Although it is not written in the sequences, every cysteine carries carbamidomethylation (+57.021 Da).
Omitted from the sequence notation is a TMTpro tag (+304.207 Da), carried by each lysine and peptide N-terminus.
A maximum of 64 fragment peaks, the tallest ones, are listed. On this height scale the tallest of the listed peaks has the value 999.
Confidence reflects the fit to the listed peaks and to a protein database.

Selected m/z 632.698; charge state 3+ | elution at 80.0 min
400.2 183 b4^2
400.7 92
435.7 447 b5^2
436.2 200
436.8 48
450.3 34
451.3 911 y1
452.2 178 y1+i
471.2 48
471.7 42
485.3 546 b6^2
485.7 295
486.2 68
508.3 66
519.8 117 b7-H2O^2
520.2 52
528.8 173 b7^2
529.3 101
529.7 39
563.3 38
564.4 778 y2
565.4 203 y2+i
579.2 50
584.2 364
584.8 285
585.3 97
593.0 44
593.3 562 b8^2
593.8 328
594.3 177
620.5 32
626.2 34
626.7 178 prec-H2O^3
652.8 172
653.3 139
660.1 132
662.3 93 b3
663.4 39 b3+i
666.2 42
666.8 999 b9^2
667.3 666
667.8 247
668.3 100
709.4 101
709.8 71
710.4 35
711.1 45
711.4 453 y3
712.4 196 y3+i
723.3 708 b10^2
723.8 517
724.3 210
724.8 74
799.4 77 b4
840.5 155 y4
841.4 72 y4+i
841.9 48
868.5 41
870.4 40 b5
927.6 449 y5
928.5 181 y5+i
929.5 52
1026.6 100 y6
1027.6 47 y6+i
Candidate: EVEHAVSEFIK (near certain)
Intensity explained: 60%; Cleavages seen: 8 of 10; Measured neutral mass: 1895.072 Da; Residues whose order the peaks leave open: E1-E3

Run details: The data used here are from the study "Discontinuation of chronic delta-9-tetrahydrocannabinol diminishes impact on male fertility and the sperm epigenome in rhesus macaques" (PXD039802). Sample: Macaca mulatta. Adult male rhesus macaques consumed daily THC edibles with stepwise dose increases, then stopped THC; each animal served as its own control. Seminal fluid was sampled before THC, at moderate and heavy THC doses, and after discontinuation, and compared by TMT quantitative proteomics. Sample details: run type: fraction series; material: seminal fluid; mixed conditions: pre-THC, moderate THC, heavy THC and post-discontinuation samples plus pooled reference. Digest: trypsin. Acquired on Orbitrap Fusion. Fragment m/z values are accurate only to about 0.5.